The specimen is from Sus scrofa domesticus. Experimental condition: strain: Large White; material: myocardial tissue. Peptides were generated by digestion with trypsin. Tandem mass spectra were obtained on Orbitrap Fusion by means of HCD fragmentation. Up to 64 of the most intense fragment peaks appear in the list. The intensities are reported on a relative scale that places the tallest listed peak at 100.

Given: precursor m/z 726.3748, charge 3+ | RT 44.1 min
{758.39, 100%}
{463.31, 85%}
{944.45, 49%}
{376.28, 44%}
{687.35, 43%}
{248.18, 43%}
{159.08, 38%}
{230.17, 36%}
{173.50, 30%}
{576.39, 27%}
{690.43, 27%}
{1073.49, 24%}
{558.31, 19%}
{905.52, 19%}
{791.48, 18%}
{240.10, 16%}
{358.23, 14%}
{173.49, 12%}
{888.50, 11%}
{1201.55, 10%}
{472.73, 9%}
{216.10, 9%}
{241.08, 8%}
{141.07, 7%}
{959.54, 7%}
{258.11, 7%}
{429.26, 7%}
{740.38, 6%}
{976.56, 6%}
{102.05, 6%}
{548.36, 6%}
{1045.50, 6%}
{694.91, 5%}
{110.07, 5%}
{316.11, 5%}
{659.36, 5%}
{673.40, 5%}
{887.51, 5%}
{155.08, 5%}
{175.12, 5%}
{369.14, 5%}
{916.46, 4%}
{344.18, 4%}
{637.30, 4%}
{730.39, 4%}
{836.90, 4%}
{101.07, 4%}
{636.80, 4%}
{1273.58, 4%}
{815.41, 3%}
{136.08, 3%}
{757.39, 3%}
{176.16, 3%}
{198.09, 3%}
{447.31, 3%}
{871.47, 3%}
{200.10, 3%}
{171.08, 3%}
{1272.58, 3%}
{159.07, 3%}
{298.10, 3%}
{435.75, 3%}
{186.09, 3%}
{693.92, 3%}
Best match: (+229.16)-QAEEAE(+57.02)EQANTNLSK(+229.16), probability 0.75
Peak assignments:
758.39,b(5)+
463.31,y(2)+
944.45,b(6)+
376.28,y(1)+
687.35,b(4)+
230.17,intact tag
576.39,y(3)+
690.43,y(4)+
1073.49,b(7)+
558.31,b(3)+
905.52,y(6)+
791.48,y(5)+
240.10,internal AE(+57.02)-H2O
358.23,b(1)+
888.50,y(6)-NH3+
1201.55,b(8)+
216.10,internal NT
959.54,y(7)-NH3+
258.11,internal AE(+57.02)
429.26,b(2)+
740.38,b(5)-H2O+
976.56,y(7)+
102.05,imm. E
1045.50,a(7)+
316.11,internal E(+57.02)E
659.36,a(4)+
673.40,y(4)-NH3+
887.51,y(6)-H2O+
916.46,a(6)+
730.39,a(5)+
101.07,imm. Q
1273.58,b(9)+ iso1
198.09,internal NT-H2O
200.10,internal QA
1272.58,b(9)+
298.10,internal E(+57.02)E-H2O
186.09,internal AN